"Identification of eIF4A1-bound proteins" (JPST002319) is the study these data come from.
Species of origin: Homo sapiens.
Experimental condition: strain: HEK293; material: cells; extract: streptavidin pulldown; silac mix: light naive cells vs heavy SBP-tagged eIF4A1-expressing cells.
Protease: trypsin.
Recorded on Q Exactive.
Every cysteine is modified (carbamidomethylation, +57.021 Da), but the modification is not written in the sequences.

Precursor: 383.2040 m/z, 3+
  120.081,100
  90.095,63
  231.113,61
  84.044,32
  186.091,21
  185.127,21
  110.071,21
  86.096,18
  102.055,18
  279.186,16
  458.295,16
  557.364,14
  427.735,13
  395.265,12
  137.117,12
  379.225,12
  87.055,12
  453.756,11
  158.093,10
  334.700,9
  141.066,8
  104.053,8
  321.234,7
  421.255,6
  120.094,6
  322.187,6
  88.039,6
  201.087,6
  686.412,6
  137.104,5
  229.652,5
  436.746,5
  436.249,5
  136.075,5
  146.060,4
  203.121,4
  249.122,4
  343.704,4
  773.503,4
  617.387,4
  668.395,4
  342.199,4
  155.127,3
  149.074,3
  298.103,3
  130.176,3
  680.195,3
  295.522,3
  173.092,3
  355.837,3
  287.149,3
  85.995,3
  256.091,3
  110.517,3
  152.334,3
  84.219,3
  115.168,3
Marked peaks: 155.127 y1, 321.234 y2, 458.295 y3, 229.652 y3^2, 557.364 y4, 279.186 y4^2, 686.412 y5, 343.704 y5^2, 379.225 y6^2, 436.249 y7^2, 137.117 y1-H2O, 668.395 y5-H2O, 334.700 y5-H2O^2, 427.735 y7-NH3^2, 102.055 a1, 249.122 a2, 84.044 imm E-H2O, 87.055 imm N, 110.071 imm H, 120.081 imm F
Proposed peptide: EFNAEVHR(+10)K(+8)
Estimated probability: 99%
Molecular formula: C37[13C]12H76N10[15N]6O15 | Mass error: +0.1 ppm | Bond coverage: 7 of 8 | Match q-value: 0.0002 | Protein: Large ribosomal subunit protein uL18 (RPL5, P46777) | Protein's organism: Homo sapiens | Neutral mass: 1146.590 Da | Order not shown by the fragments: E1-F2